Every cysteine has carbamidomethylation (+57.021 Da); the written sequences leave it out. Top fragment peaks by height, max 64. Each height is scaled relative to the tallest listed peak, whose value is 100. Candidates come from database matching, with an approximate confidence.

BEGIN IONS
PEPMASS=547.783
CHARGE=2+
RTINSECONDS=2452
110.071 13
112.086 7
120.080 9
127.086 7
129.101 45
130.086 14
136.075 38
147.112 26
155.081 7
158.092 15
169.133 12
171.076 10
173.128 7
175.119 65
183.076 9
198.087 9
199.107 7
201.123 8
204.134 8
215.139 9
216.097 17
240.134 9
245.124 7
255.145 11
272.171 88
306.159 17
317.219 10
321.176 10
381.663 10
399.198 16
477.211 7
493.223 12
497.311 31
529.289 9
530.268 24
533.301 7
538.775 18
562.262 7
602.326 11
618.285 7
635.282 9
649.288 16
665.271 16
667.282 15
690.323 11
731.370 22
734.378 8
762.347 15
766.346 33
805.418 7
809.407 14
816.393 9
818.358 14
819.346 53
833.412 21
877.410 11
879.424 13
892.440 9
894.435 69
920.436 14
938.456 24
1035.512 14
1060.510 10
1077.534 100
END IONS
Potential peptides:
#1 REFESLASR: 99%
Elemental formula: C46H75N15O16; Calculated monoisotopic mass: 1093.5516 Da; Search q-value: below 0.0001
Ion assignments:
112.086 immonium R-NH3
120.080 immonium F
158.092 y1-NH3
175.119 y1
245.124 y2-NH3
533.301 y5
538.775 prec-H2O++
562.262 b4
649.288 b5
805.418 a7
809.407 y7
816.393 b7-NH3
833.412 b7
920.436 b8
938.456 y8

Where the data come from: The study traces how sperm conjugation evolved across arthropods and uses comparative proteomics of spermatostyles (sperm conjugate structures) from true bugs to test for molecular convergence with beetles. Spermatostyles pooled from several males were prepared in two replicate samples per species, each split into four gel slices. Sample conditions: organism: Cuerna striata; material: spermatostyles (pooled from several males); extract: SDS-PAGE gel slice, in-gel tryptic digest; fraction: gel slice 2. Digestion: trypsin. Measured on Orbitrap Fusion Lumos.